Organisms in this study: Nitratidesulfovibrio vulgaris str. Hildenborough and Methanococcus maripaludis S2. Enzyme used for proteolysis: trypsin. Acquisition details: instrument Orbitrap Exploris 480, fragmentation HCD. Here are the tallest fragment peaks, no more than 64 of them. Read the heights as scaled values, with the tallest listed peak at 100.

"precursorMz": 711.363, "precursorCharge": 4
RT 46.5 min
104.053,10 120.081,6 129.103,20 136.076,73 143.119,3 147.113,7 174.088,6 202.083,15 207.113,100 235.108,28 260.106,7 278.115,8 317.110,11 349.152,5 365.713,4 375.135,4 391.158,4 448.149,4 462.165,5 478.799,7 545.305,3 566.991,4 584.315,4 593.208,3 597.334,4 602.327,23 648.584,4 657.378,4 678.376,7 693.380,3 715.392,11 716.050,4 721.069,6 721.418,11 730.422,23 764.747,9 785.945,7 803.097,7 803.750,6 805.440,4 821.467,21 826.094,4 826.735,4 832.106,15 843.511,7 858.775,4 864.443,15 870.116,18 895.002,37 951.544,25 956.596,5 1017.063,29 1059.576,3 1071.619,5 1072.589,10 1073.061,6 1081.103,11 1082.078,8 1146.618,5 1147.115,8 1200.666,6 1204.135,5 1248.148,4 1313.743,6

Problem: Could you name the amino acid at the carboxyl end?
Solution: Lysine, i.e. K.

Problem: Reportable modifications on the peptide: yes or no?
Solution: No, none to report.

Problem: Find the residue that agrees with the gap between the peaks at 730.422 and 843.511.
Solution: The gap comes to 113.089. The residue that fits is leucine or isoleucine (L/I), residue mass 113.084.

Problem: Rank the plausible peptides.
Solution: AYNSDMQMLFAEKIEDLIKGGNNIK
Match confidence: confident

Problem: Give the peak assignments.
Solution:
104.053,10 [immonium M] 120.081,6 [immonium F] 129.103,20 [y1-H2O] 136.076,73 [immonium Y] 143.119,3 [?] 147.113,7 [y1] 174.088,6 [int NS-CO] 202.083,15 [int NS] 207.113,100 [a2] 235.108,28 [b2] 260.106,7 [int MQ] 278.115,8 [int YN] 317.110,11 [int NSD] 349.152,5 [b3] 365.713,4 [y7²⁺] 375.135,4 [int DMQ] 391.158,4 [?] 448.149,4 [int NSDM] 462.165,5 [int SDMQ] 478.799,7 [y9²⁺] 545.305,3 [y5] 566.991,4 [?] 584.315,4 [?] 593.208,3 [?] 597.334,4 [?] 602.327,23 [y6] 648.584,4 [?] 657.378,4 [y12²⁺] 678.376,7 [y18³⁺] 693.380,3 [?] 715.392,11 [?] 716.050,4 [?] 721.069,6 [y19³⁺] 721.418,11 [y13²⁺] 730.422,23 [y7] 764.747,9 [y20³⁺] 785.945,7 [y14²⁺] 803.097,7 [y21³⁺] 803.750,6 [?] 805.440,4 [?] 821.467,21 [y15²⁺] 826.094,4 [?] 826.735,4 [?] 832.106,15 [y22³⁺] 843.511,7 [y8] 858.775,4 [?] 864.443,15 [?] 870.116,18 [y23³⁺] 895.002,37 [y16²⁺] 951.544,25 [y17²⁺] 956.596,5 [y9] 1017.063,29 [y18²⁺] 1059.576,3 [?] 1071.619,5 [y10] 1072.589,10 [y19-NH3²⁺] 1073.061,6 [?] 1081.103,11 [y19²⁺] 1082.078,8 [?] 1146.618,5 [y20²⁺] 1147.115,8 [y20²⁺ M+1] 1200.666,6 [y11] 1204.135,5 [y21²⁺] 1248.148,4 [?] 1313.743,6 [y12]

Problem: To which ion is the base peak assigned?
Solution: m/z 207.113 is a2: the first 2 residues (AY), charge 1+, minus CO.